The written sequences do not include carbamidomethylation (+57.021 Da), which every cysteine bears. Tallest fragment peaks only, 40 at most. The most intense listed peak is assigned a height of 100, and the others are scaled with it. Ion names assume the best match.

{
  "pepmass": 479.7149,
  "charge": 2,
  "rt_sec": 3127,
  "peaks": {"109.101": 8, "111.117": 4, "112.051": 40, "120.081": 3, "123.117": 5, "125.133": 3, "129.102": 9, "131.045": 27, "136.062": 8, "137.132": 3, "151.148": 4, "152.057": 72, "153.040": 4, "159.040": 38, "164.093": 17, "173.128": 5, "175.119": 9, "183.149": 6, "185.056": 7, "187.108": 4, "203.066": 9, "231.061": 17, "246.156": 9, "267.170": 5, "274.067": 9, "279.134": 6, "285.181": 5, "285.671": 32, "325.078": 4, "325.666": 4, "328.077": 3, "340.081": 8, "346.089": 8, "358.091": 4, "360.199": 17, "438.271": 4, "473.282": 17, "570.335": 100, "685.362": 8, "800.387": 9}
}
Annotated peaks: {"y1": 175.119, "y2": 246.156, "y3": 360.199, "y4": 473.282, "y5": 570.335, "y5^2": 285.671, "y6": 685.362, "y7": 800.387, "b1": 159.040, "b2": 274.067, "a1": 131.045, "internal DD-28": 203.066, "internal DD": 231.061}
Proposed sequence: [+43.0058]-DDDPLNAR
Reliability: 0.99
PTMs: carbamylation on the N-terminus
Elemental formula: C37H59N13O17
Mass error: +0.1 ppm
Intensity explained: 54%
Bonds covered: 7 of 7
Protein: Collagen alpha-2(VI) chain (COL6A2, P12110)
Taxon: Homo sapiens

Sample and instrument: Sample species: Homo sapiens. Enzyme: trypsin. Fragmentation method: HCD.